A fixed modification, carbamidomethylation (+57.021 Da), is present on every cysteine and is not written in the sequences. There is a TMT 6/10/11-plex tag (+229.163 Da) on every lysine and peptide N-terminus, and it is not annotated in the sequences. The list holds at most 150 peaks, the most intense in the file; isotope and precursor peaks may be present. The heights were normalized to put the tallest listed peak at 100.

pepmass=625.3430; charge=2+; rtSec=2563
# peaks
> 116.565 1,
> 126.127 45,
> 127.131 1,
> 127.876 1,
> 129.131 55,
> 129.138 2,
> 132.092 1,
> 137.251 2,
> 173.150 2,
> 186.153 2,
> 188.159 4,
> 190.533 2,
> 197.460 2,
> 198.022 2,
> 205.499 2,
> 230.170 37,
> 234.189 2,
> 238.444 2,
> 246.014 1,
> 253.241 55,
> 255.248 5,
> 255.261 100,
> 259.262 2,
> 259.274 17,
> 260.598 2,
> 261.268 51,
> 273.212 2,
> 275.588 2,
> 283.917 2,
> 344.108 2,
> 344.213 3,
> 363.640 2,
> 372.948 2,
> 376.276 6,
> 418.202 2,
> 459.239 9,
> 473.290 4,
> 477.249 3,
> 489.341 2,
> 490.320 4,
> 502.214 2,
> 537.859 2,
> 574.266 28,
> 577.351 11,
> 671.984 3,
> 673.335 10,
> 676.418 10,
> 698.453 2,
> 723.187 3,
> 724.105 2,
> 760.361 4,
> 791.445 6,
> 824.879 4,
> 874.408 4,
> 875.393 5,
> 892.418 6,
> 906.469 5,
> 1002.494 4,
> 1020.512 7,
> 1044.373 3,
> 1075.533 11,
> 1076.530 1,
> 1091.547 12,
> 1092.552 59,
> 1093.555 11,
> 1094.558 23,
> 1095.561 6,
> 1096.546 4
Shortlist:
1) NDDVSNK, 0.99
Modified residues: only the fixed ones | Intensity explained: 35% | Bond coverage: 6 of 6 | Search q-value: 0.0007 | Protein: Uncharacterized protein (MGAL_10B026612, A0A8B6GEI5) | Neutral mass: 1248.671 Da
What each peak is:
129.131 reporter
126.127 reporter
230.170 whole tag
574.266 b3
577.351 y3
676.418 y4
673.335 b4
459.239 b2
791.445 y5
376.276 y1
906.469 y6
490.320 y2
874.408 b6
760.361 b5
473.290 y2-17
344.213 b1
129.138 reporter
127.131 reporter

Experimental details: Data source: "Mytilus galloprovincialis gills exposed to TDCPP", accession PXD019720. The material is from Mytilus galloprovincialis. Recorded for this sample: run type: fraction series; material: gills; mixed conditions: control, solvent control (acetone) and TDCPP 10 µg/L at 7 and 28 days; extract: high pH reversed-phase peptide fraction; fraction: fraction 1. The proteins were cleaved with trypsin. The mass spectrometer used for acquisition was LTQ Orbitrap Elite.